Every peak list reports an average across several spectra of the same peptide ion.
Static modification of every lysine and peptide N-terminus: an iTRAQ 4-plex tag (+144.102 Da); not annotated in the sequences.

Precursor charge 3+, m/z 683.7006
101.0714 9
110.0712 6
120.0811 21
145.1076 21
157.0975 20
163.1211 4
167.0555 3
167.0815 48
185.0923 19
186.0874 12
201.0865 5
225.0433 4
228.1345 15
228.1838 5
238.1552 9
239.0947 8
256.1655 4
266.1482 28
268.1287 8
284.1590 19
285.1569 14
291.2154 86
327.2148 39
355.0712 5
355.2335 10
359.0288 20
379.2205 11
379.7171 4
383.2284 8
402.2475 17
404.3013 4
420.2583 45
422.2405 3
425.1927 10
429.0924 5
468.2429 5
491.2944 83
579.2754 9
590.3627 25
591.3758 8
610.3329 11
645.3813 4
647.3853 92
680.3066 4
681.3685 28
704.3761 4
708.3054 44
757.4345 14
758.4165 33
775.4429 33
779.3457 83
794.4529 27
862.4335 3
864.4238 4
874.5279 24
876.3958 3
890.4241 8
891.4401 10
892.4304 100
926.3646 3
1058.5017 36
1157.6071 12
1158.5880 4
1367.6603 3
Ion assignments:
mz,ion
892.4304,b7+
647.3853,y5+
291.2154,y1+
779.3457,b6+
491.2944,y3+
167.0815,internal PS-H2O
420.2583,y2+
708.3054,b5+
327.2148,b2-H3PO4+
1058.5017,b9-H2O+
758.4165,y6-NH3+
775.4429,y6+
266.1482,internal PSV-H2O
681.3685,b6-H3PO4+
794.4529,b7-H3PO4+
590.3627,y4+
145.1076,cleaved tag
157.0975,internal GV
284.1590,internal PSV
185.0923,internal PS
402.2475,y2-H2O+
228.1345,internal VQ
285.1569,internal VQG
757.4345,y6-H2O+
186.0874,internal QG
379.2205,y6-H2O++
610.3329,b5-H3PO4+
425.1927,b2+
101.0714,imm(Q)
383.2284,internal PSVV
591.3758,y4+ isotope
201.0865,internal EA
468.2429,internal PGEAL
864.4238,a7+
680.3066,a5+
379.7171,y6-H2O++ isotope
Best match: LS(ph)PGEALPSVVQGVAEK - high
Formula: C82[13C]6H150N21[15N]2O30P
Cleavages seen: 10 of 16
Protein: Tensin-2 (Tns2, Q8CGB6)
Position in protein: 940-956
Stretches of unproven order: L1-S2, P3-E5, P8-V11

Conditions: Species of origin: Mus musculus. Fragmented by HCD.